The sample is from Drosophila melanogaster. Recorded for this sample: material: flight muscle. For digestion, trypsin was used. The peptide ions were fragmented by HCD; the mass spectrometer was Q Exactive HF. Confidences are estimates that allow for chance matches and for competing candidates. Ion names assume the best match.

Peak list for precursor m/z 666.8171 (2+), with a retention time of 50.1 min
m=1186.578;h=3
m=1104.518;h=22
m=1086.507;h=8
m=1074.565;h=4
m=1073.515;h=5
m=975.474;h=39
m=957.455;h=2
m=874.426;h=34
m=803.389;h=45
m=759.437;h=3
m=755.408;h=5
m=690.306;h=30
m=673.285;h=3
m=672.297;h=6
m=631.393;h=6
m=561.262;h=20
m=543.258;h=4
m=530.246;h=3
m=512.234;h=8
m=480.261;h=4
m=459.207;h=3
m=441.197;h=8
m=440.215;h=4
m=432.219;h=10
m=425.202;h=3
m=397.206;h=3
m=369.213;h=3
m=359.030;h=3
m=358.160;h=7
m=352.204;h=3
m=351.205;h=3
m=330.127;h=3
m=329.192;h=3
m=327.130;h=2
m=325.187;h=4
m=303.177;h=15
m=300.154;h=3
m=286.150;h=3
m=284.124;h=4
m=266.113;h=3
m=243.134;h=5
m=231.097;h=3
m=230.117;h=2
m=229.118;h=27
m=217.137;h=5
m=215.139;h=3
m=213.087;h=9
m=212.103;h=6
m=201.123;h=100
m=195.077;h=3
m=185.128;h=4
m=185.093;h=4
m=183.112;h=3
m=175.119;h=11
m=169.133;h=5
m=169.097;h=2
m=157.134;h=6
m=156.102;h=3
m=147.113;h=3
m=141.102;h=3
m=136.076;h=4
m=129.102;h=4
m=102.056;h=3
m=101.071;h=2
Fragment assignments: y1 = 175.119; y2 = 303.177; y3 = 432.219; y4 = 561.262; y5 = 690.306; y6 = 803.389; y7 = 874.426; y8 = 975.474; y9 = 1104.518; b2 = 229.118; b3 = 358.160; b4 = 459.207; b5 = 530.246; y2-NH3 = 286.150; y5-H2O = 672.297; y5-NH3 = 673.285; y8-H2O = 957.455; y9-H2O = 1086.507; b4-H2O = 441.197; b5-H2O = 512.234; a2 = 201.123; internal AL-CO = 157.134; internal AL = 185.128; internal Q[Deamidated]T-H2O = 213.087; internal IQ[Deamidated]-CO = 215.139; internal Q[Deamidated]T = 231.097; internal IQ[Deamidated] = 243.134; imm(Q) = 101.071; imm(E) = 102.056
Best candidate: DIQ[Deamidated]TALEEEQR 99%
Calculated monoisotopic mass: 1331.6205 Da | Precursor mass error: -0.6 ppm | Explained intensity: 78% | Bonds covered: 9 of 10 | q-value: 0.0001 | Observed mass: 1331.620 Da